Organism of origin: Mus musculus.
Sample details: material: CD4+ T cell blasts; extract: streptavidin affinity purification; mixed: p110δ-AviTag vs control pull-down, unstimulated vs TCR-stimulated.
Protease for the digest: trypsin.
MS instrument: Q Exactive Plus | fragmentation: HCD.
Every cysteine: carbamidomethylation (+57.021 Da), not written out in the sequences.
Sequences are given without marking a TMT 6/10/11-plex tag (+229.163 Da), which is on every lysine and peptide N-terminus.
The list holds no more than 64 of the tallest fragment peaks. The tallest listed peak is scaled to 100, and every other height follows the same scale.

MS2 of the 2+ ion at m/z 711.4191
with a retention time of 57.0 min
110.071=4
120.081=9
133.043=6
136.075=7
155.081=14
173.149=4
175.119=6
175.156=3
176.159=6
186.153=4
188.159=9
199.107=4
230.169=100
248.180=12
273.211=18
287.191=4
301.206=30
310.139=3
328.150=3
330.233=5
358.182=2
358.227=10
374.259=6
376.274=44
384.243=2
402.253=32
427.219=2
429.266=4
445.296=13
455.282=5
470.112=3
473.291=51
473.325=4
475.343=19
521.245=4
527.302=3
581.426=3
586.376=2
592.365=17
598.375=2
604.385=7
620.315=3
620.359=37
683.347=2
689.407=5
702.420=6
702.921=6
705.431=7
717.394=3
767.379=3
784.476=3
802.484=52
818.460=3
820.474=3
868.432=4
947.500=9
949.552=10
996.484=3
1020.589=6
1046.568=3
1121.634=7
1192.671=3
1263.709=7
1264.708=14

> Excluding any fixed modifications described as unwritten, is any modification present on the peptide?
The answer is no.

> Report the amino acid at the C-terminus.
K, that is, lysine.

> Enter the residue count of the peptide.
A total of 9 residues.

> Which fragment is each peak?
y1 = 376.27, y2 = 475.34, y3 = 604.39, y4 = 705.43, y5 = 802.48, y6 = 949.55, y7 = 1020.59, y8 = 1121.63, b1 = 301.21, b2 = 402.25, b3 = 473.29, b4 = 620.36, b6 = 818.46, b7 = 947.50, b8 = 1046.57, y3-H2O = 586.38, y5-H2O = 784.48, b2-H2O = 384.24, b3-H2O = 455.28, a1 = 273.21, a2 = 374.26, a3 = 445.30, a4 = 592.37, precursor-H2O++ = 702.42, int PT = 199.11, int PTE-H2O = 310.14, int PTE = 328.15, int PTEV = 427.22, Imm-F = 120.08, cleaved tag = 230.17, precursor-H2O++ isotope = 702.92

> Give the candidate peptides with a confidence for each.
ATAFPTEVK, confident, 99%

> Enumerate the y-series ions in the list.
y1, y2, y3, y4, y5, y6, y7 and y8.